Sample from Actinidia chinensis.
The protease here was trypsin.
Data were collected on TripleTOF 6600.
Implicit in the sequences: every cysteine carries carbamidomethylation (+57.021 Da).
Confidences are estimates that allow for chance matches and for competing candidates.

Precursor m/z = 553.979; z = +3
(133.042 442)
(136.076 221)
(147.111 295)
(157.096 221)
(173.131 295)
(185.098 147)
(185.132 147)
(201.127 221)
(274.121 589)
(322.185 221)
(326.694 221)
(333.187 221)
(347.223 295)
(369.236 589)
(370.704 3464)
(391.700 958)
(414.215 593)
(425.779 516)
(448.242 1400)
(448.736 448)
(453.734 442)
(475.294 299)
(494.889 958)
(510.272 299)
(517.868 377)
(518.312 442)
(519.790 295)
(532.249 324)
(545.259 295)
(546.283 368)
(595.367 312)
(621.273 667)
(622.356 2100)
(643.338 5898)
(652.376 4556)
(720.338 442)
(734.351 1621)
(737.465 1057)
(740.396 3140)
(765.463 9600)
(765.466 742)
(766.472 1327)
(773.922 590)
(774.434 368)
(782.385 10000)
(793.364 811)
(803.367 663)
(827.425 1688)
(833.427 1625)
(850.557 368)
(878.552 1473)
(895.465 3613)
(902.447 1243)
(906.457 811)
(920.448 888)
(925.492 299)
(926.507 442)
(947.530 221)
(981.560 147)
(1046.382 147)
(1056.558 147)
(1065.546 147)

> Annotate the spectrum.
147.111,y1 +K
347.223,y3 +TV
475.294,y4 +Q
622.356,y5 +F
782.385,y6 +C
391.700,y6(2+)
895.465,y7 +I
448.242,y7(2+)
773.922,y13(2+)
595.367,b5
652.376,b6 +G
326.694,b6(2+)
765.463,b7 +I
878.552,b8 +I
519.790,b9(2+) +C
737.465,a7
850.557,a8
274.121,int(IC)
133.042,imm(C(cam))
766.472,b7 iso1

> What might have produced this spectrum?
IDRPIGIICFQTVK
Confidence in the match: 99%
Close rivals: -